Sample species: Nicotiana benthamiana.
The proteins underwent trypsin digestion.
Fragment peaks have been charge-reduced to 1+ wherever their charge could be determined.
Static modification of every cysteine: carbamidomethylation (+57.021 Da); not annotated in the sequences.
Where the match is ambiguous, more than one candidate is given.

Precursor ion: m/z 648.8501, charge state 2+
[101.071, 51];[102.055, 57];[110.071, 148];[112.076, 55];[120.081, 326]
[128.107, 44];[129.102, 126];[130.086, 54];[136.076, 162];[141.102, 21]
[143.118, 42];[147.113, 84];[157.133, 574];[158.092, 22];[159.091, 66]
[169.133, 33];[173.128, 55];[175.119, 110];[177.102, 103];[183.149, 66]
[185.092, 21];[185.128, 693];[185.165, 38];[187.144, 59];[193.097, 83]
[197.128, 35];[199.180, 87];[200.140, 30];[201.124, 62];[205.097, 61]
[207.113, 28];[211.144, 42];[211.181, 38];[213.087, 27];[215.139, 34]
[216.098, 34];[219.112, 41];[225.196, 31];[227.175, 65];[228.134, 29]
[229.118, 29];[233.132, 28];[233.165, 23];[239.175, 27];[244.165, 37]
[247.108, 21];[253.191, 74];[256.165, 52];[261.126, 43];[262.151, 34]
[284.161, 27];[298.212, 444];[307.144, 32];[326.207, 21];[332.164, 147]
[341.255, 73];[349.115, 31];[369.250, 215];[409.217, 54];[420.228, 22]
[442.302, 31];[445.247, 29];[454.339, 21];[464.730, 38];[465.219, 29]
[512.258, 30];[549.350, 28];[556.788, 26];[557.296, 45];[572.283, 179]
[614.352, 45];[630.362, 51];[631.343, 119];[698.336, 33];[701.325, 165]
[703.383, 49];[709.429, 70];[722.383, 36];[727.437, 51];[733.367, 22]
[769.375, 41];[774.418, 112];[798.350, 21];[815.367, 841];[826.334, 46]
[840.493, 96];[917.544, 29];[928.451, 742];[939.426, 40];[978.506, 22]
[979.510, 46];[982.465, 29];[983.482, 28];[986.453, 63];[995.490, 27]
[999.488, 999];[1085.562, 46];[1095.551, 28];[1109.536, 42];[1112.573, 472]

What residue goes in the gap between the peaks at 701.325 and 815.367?
Spacing 114.042 -> asparagine (N), residue mass 114.043.

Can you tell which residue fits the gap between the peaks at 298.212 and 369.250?
Here the gap is 71.038, a match for alanine (A) with its residue mass of 71.037.

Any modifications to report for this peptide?
No, there is none to report.

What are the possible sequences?
* ALLAINEYFSR: 99%

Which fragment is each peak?
999.488 = y8 | 815.367 = y6 | 928.451 = y7 | 185.128 = b2 | 157.133 = a2 | 1112.573 = y9 | 298.212 = b3 | 120.081 = imm F | 369.250 = b4 | 572.283 = y4 | 701.325 = y5 | 136.076 = imm Y | 175.119 = y1 | 199.180 = int LL-28 | 341.255 = a4 | 227.175 = int LL | 102.055 = imm E | 409.217 = y3 | 464.730 = y7^2 | 262.151 = y2 | 200.140 = int IN-28 | 982.465 = y8-17 | 228.134 = int IN | 1095.551 = y9-17 | 556.788 = y9^2 | 158.092 = y1-17

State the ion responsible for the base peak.
Peak m/z 999.488 -> y8: the last 8 residues (AINEYFSR), charge 1+.

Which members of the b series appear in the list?
b2, b3 and b4.

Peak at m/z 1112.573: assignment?
It is y9 at m/z 1112.573: the last 9 residues (LAINEYFSR), charge 1+.

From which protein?
TGACG-sequence-specific DNA-binding protein TGA-2.1 (TGA21, O24160, Nicotiana tabacum), residues 429 to 439 (other genes whose proteins hold it: 1).